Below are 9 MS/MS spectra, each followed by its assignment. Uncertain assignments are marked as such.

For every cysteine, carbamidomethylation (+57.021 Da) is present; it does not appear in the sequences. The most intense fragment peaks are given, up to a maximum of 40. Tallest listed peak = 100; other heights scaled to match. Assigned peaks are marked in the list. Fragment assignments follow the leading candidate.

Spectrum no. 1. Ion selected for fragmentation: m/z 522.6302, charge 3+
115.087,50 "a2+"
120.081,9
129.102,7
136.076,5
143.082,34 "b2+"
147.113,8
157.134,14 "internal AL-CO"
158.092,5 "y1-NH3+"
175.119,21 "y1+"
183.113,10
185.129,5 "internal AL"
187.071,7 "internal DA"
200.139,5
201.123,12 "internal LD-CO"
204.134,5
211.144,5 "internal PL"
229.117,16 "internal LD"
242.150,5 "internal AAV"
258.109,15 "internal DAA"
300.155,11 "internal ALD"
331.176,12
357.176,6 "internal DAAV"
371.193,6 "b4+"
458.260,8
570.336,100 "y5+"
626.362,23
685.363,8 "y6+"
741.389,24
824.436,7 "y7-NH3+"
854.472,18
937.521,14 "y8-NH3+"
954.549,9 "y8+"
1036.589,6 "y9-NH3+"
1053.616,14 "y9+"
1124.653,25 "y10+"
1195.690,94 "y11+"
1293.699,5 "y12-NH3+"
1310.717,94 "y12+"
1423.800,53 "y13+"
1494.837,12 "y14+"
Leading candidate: AALDAAVLRDPLNAR (0.99)

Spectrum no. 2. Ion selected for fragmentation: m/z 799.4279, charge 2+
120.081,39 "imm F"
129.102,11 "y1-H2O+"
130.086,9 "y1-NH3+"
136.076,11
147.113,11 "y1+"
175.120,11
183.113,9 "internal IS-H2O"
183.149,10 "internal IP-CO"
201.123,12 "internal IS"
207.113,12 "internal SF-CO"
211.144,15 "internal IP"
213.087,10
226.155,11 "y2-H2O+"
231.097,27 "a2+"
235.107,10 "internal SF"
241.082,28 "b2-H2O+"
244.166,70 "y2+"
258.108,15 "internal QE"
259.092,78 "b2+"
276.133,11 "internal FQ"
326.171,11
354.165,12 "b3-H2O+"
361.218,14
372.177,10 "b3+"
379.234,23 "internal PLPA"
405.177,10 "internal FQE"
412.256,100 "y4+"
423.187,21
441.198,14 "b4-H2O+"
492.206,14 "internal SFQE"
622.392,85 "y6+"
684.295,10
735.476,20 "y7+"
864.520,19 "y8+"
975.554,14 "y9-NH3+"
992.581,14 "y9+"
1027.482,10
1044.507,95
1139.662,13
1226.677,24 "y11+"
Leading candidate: EEISFQEIPLPAPK (0.99)

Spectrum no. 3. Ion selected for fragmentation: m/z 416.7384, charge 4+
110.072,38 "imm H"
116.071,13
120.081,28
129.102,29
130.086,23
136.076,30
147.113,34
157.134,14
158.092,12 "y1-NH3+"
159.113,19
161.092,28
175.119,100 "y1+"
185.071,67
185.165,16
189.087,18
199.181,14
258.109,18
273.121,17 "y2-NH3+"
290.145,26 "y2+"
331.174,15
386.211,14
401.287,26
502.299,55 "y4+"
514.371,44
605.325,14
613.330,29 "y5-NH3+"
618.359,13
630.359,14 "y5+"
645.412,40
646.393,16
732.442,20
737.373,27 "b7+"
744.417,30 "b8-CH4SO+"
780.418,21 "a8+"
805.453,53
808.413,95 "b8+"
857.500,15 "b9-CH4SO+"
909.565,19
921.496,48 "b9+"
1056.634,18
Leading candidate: KPHAVM(ox)GALLQVLDR (0.99)

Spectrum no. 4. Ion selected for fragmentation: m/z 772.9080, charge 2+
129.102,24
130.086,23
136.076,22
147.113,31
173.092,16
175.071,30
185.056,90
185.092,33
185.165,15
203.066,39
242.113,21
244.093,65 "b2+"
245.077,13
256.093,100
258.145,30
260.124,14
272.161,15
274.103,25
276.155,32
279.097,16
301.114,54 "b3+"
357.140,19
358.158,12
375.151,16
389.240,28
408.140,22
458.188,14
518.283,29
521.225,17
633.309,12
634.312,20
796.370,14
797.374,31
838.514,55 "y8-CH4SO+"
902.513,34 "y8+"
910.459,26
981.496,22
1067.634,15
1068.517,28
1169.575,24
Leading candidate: NEGITQPISLGM(ox)LR (0.60)

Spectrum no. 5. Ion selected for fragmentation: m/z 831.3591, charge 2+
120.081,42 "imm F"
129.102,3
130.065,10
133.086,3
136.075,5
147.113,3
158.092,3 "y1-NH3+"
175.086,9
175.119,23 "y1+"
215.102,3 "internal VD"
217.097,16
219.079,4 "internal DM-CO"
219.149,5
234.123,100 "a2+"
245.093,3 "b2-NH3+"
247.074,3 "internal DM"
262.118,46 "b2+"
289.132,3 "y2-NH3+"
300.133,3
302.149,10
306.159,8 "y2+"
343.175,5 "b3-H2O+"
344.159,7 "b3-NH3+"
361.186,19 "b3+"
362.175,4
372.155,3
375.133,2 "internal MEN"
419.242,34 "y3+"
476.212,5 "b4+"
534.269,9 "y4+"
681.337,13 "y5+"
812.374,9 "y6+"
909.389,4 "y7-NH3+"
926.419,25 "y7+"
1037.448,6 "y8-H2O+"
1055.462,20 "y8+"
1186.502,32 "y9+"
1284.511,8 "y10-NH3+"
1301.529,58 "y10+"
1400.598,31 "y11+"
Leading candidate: NFVDMENMFDLMR (0.99)

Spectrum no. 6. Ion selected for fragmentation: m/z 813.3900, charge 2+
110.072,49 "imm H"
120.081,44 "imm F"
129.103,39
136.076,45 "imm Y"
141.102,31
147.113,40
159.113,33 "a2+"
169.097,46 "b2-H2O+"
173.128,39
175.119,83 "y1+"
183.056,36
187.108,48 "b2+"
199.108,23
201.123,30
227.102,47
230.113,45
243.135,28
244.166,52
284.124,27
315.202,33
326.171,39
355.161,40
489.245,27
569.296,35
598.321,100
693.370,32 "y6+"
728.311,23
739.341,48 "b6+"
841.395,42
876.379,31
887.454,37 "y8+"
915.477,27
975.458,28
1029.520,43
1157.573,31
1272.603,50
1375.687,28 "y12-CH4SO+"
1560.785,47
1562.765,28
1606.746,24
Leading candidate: SVLEM(ox)YGHFSGINR (0.90)

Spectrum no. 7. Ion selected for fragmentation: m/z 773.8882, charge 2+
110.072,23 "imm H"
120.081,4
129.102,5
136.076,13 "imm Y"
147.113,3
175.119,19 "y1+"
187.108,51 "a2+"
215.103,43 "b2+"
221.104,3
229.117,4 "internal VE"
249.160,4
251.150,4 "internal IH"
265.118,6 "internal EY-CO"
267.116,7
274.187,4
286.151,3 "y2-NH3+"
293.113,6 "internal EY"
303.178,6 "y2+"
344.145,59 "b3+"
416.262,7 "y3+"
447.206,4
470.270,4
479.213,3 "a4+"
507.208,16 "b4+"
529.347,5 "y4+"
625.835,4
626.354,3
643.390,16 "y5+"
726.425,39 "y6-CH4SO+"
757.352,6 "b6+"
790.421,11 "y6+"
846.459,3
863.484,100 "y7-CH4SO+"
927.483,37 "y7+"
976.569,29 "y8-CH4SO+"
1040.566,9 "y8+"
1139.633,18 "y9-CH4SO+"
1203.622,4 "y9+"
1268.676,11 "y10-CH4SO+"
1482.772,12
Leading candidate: DVEYIHM(ox)NLIQR (0.99)

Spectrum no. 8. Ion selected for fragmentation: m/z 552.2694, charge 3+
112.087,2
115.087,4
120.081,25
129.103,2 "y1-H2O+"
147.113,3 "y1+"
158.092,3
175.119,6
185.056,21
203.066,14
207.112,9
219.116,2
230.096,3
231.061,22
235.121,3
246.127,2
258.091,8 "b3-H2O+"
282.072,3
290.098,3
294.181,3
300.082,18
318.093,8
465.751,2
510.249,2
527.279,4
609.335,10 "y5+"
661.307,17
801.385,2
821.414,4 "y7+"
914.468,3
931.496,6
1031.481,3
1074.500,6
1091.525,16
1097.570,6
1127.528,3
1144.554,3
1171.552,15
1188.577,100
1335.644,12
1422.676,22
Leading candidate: AGM(ox)QTVMVPDPHLDK (0.35); or AGMQTVM(ox)VPDPHLDK (0.25)

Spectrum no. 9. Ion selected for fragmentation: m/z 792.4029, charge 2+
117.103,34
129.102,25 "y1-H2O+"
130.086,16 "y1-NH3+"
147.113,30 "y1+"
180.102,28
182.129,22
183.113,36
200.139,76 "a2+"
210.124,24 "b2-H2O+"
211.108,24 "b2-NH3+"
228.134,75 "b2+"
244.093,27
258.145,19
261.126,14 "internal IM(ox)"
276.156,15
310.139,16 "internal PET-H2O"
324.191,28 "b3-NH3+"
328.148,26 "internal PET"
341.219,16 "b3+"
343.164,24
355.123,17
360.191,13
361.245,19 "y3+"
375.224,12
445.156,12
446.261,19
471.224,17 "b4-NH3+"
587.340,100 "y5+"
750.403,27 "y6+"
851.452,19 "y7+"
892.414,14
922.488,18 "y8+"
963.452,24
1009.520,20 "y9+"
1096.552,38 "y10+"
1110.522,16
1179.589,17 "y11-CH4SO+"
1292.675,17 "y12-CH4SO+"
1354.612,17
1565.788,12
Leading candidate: QVIM(ox)SSATYPETLK (0.99)

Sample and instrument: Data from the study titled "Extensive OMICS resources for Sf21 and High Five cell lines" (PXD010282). Species in the dataset: Spodoptera frugiperda and Trichoplusia ni. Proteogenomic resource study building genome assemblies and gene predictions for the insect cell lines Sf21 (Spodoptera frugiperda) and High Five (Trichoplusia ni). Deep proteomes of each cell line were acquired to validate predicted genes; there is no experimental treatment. Cleavage enzyme: trypsin. The software merged each recognised isotope cluster into one peak at charge 1.